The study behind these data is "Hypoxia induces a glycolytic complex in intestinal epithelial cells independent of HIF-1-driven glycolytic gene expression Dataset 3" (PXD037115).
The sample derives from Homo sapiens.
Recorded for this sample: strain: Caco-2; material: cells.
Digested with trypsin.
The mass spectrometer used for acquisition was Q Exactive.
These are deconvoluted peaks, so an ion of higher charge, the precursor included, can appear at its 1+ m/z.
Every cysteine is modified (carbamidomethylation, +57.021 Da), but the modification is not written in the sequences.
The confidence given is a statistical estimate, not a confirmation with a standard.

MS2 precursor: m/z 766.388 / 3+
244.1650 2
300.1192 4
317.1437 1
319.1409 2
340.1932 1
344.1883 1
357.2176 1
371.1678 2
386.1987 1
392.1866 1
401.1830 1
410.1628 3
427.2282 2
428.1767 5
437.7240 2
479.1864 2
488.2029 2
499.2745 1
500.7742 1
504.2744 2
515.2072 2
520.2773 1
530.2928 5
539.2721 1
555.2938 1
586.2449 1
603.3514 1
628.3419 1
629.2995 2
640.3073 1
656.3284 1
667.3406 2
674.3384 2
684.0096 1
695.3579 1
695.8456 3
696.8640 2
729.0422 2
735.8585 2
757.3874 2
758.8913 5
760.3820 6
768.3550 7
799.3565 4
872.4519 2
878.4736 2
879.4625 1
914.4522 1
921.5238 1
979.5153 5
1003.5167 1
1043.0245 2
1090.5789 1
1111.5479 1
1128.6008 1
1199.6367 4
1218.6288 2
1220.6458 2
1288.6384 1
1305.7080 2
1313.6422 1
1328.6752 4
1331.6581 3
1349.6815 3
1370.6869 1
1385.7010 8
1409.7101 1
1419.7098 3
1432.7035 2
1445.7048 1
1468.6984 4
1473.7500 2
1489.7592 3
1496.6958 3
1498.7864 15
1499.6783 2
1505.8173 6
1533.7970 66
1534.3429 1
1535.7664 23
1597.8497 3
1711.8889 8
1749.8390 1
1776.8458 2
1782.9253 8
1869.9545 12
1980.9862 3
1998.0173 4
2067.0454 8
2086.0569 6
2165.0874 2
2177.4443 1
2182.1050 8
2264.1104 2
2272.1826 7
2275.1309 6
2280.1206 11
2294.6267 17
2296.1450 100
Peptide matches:
* DPSQSANVLGEAQKLNDSQAPK 0.99
Mods: none; Formula: C95H157N29O37; Calculated mass: 2296.1295 Da; Bonds covered: 16 of 21; Source protein: Immunoglobulin G-binding protein A (spa, P38507); Protein positions: 71-92; Precursor neutral mass: 2296.142 Da
Matched peaks: 1498.7864 y14+ | 1869.9545 y18+ | 2182.1050 y21+ | 1711.8889 y16+ | 1385.7010 y13+ | 1782.9253 y17+ | 2067.0454 y20-H2O+ | 760.3820 parent-H2O+++ | 530.2928 y5+ | 428.1767 b4+ | 799.3565 b8+ | 1199.6367 y11+ | 1328.6752 y12+ | 300.1192 b3+ | 1998.0173 y19+ | 1597.8497 y15+ | 1980.9862 y19-NH3+ | 410.1628 b4-H2O+ | 872.4519 y8+ | 2165.0874 y21-NH3+ | 1043.0245 y20++ | 244.1650 y2+ | 515.2072 b5+ | 586.2449 b6+ | 500.7742 y9++ | 1128.6008 y10+ | 1749.8390 b17-H2O+ | 656.3284 y12-NH3++